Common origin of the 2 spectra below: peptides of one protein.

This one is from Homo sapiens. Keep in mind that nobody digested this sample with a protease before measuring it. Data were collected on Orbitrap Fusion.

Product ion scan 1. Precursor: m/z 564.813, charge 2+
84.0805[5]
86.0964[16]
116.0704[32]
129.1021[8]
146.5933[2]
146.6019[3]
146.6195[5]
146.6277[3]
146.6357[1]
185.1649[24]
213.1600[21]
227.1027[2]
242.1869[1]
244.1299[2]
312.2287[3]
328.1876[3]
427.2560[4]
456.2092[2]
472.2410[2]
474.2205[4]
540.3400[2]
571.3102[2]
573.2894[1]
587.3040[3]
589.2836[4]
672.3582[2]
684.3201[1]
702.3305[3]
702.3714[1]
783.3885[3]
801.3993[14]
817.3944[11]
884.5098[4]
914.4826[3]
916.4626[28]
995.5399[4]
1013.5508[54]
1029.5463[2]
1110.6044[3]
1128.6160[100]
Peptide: VLVDIKDTEP
How sure: 0.99
What each peak is:
84.0805[5] immonium K-NH3
86.0964[16] immonium L/I
116.0704[32] y1
129.1021[8] n/a
146.5933[2] n/a
146.6019[3] n/a
146.6195[5] n/a
146.6277[3] n/a
146.6357[1] n/a
185.1649[24] a2
213.1600[21] b2
227.1027[2] y2-H2O
242.1869[1] internal IK
244.1299[2] internal KD
312.2287[3] b3
328.1876[3] internal LVD
427.2560[4] b4
456.2092[2] n/a
472.2410[2] internal DIKD
474.2205[4] internal KDTE
540.3400[2] b5
571.3102[2] n/a
573.2894[1] n/a
587.3040[3] n/a
589.2836[4] y5
672.3582[2] n/a
684.3201[1] n/a
702.3305[3] n/a
702.3714[1] y6
783.3885[3] n/a
801.3993[14] n/a
817.3944[11] y7
884.5098[4] b8
914.4826[3] n/a
916.4626[28] y8
995.5399[4] b9-H2O
1013.5508[54] b9
1029.5463[2] y9
1110.6044[3] n/a
1128.6160[100] parent

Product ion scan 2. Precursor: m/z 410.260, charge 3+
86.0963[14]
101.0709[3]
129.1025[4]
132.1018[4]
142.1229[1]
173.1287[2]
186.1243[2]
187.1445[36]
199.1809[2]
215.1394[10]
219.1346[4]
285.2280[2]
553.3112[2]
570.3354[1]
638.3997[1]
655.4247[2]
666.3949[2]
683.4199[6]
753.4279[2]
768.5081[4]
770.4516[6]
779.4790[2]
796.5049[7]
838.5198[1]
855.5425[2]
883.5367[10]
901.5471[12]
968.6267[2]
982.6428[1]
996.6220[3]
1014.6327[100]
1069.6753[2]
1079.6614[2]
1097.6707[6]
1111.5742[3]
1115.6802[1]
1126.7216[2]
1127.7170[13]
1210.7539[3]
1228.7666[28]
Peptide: TLIGKKQQISL
How sure: 0.99
What each peak is:
86.0963[14] immonium L/I
101.0709[3] immonium Q
129.1025[4] n/a
132.1018[4] y1
142.1229[1] n/a
173.1287[2] n/a
186.1243[2] internal GK
187.1445[36] a2
199.1809[2] n/a
215.1394[10] b2
219.1346[4] y2
285.2280[2] n/a
553.3112[2] n/a
570.3354[1] n/a
638.3997[1] n/a
655.4247[2] n/a
666.3949[2] n/a
683.4199[6] n/a
753.4279[2] n/a
768.5081[4] n/a
770.4516[6] n/a
779.4790[2] n/a
796.5049[7] n/a
838.5198[1] n/a
855.5425[2] n/a
883.5367[10] y8-H2O
901.5471[12] y8
968.6267[2] n/a
982.6428[1] n/a
996.6220[3] y9-H2O
1014.6327[100] y9
1069.6753[2] a10
1079.6614[2] b10-H2O
1097.6707[6] b10
1111.5742[3] n/a
1115.6802[1] n/a
1126.7216[2] n/a
1127.7170[13] y10
1210.7539[3] n/a
1228.7666[28] parent

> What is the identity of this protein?
T-complex protein 1 subunit epsilon (CCT5, P48643).

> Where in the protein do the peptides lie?
VLVDIKDTEP (155-164), TLIGKKQQISL (509-519).

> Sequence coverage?
Coverage = 21/541 residues = 4%.